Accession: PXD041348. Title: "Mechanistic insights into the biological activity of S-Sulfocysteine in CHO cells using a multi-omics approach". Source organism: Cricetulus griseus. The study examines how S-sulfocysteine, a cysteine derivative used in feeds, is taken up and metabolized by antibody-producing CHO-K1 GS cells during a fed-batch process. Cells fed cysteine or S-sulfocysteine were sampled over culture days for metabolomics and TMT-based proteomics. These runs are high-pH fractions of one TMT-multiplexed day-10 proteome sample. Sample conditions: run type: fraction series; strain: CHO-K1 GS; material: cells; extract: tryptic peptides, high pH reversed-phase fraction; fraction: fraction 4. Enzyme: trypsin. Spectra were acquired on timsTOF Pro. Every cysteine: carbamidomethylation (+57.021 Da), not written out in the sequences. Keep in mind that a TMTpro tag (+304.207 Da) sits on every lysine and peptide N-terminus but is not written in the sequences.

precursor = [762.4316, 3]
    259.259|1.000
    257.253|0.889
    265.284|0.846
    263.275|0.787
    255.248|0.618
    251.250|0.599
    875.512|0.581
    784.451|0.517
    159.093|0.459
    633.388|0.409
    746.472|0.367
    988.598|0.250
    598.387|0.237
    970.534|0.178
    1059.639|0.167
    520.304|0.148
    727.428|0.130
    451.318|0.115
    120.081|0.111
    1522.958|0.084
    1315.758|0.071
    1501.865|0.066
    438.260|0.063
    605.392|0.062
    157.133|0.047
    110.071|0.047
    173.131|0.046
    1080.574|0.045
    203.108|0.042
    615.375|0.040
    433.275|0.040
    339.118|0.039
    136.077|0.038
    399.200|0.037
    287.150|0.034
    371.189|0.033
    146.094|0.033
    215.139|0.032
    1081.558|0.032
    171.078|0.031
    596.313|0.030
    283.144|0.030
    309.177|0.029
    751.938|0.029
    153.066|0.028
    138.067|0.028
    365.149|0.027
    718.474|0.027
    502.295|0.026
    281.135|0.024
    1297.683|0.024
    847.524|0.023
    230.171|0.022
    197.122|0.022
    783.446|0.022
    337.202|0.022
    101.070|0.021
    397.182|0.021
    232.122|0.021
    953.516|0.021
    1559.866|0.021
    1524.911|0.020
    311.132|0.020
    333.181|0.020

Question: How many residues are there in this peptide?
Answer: The peptide is 14 residues long.

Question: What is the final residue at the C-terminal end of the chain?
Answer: It is lysine (K).

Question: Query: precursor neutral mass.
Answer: 2284.273 Da = 3 × (m/z − 1.00728).

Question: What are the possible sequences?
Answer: QSIIELAQQWGEFK (0.99)

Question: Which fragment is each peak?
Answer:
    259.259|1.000 n/a
    257.253|0.889 n/a
    265.284|0.846 n/a
    263.275|0.787 n/a
    255.248|0.618 n/a
    251.250|0.599 n/a
    875.512|0.581 b_5
    784.451|0.517 y_4
    159.093|0.459 imm. W
    633.388|0.409 b_3
    746.472|0.367 b_4
    988.598|0.250 b_6
    598.387|0.237 y_2
    970.534|0.178 y_5
    1059.639|0.167 b_7
    520.304|0.148 b_2
    727.428|0.130 y_3
    451.318|0.115 y_1
    120.081|0.111 imm. F
    1522.958|0.084 n/a
    1315.758|0.071 b_9
    1501.865|0.066 n/a
    438.260|0.063 n/a
    605.392|0.062 a_3
    157.133|0.047 n/a
    110.071|0.047 n/a
    173.131|0.046 n/a
    1080.574|0.045 y_6-H2O
    203.108|0.042 n/a
    615.375|0.040 b_3-H2O
    433.275|0.040 b_1
    339.118|0.039 n/a
    136.077|0.038 n/a
    399.200|0.037 n/a
    287.150|0.034 n/a
    371.189|0.033 n/a
    146.094|0.033 n/a
    215.139|0.032 n/a
    1081.558|0.032 y_6-NH3
    171.078|0.031 n/a
    596.313|0.030 n/a
    283.144|0.030 n/a
    309.177|0.029 n/a
    751.938|0.029 n/a
    153.066|0.028 n/a
    138.067|0.028 n/a
    365.149|0.027 n/a
    718.474|0.027 a_4
    502.295|0.026 b_2-H2O
    281.135|0.024 n/a
    1297.683|0.024 y_8
    847.524|0.023 a_5
    230.171|0.022 n/a
    197.122|0.022 n/a
    783.446|0.022 n/a
    337.202|0.022 n/a
    101.070|0.021 imm. Q
    397.182|0.021 n/a
    232.122|0.021 n/a
    953.516|0.021 n/a
    1559.866|0.021 n/a
    1524.911|0.020 n/a
    311.132|0.020 n/a
    333.181|0.020 n/a

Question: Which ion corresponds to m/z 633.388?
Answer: Ion b_3 is the peak at m/z 633.388: the first 3 residues (QSI), charge 1+.

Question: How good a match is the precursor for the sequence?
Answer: Theoretical m/z 762.4310; mass error +0.7 ppm.